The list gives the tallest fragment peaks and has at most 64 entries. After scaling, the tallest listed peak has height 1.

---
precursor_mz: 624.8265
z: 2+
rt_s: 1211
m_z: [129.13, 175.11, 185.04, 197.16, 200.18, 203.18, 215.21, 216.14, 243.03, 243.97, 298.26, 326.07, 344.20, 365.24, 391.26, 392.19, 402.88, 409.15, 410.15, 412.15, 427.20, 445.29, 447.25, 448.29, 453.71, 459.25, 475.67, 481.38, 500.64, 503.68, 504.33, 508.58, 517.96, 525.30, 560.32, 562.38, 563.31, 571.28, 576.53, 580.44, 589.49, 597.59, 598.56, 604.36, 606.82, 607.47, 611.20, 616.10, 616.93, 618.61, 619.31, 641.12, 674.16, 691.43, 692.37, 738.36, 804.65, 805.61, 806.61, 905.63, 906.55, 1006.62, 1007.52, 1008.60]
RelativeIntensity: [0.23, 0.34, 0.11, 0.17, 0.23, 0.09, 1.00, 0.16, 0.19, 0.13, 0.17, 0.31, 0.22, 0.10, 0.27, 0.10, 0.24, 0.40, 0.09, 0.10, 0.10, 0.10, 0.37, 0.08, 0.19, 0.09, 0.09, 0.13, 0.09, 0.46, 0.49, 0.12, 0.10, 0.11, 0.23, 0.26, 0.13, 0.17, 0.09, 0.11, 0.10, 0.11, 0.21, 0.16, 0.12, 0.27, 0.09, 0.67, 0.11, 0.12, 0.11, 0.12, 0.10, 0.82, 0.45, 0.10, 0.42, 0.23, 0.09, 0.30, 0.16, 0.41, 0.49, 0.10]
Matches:
  EITTLEDGSKR: 0.99
Modifications: none
Chemical formula: C51H89N15O21
Precursor error: +2.2 ppm
Matched intensity: 49%
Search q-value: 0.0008
From protein: 3-isopropylmalate dehydrogenase (leuB, A0AAX3WA53)
Species: Methylorubrum extorquens
Fragment ions: 175.11 y1, 215.21 a2, 243.03 b2, 344.20 b3, 402.88 y7^2+, 427.20 b4-H2O, 445.29 b4, 447.25 y4, 448.29 y4 isotope, 503.68 y9^2+, 562.38 y5, 616.10 precursor-H2O^2+, 691.43 y6, 692.37 y6 isotope, 804.65 y7, 805.61 y7 isotope, 905.63 y8, 906.55 y8 isotope, 1006.62 y9

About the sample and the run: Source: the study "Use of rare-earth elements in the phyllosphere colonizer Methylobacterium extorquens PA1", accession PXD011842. The biological material was derived from Methylorubrum extorquens PA1. Recorded for this sample: strain: PA1; material: bacterial cells; setting: in planta (Arabidopsis thaliana phyllosphere). The digesting enzyme was trypsin. The measurements used Orbitrap Fusion as the mass spectrometer and HCD for fragmentation. Fragment m/z values are accurate only to about 0.5.